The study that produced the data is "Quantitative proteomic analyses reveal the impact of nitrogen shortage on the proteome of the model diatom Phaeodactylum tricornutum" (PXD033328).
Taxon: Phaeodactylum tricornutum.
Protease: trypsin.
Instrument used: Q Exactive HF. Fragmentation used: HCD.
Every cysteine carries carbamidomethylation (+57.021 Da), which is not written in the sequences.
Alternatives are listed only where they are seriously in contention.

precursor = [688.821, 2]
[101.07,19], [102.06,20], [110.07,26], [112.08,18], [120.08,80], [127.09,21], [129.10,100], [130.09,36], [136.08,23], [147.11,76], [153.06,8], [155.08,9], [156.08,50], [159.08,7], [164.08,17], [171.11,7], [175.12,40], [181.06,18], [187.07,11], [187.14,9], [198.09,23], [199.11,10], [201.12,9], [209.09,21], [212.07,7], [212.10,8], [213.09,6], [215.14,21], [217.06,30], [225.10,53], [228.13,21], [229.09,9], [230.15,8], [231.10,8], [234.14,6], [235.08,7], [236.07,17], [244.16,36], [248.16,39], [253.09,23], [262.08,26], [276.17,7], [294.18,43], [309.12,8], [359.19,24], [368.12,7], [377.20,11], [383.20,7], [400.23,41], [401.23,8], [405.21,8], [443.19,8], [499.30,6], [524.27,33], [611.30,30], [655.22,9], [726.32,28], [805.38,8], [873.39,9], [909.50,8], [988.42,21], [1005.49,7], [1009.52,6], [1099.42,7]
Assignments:
- 102.06: imm E
- 110.07: imm H
- 120.08: imm F
- 129.10: y1-H2O
- 130.09: y1-NH3
- 147.11: y1
- 225.10: a2
- 235.08: b2-H2O
- 236.07: b2-NH3
- 253.09: b2
- 276.17: y2-H2O
- 294.18: y2
- 368.12: b3
- 405.21: y3-H2O
- 524.27: y4
- 1009.52: y9
What it could be: {"N[Deamidated]HDTGEVVTEFK": "very likely, 95%"}
Calculated monoisotopic mass: 1375.6256 Da; Intensity explained: 41%; Bonds covered: 5 of 11; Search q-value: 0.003; Organism: Phaeodactylum tricornutum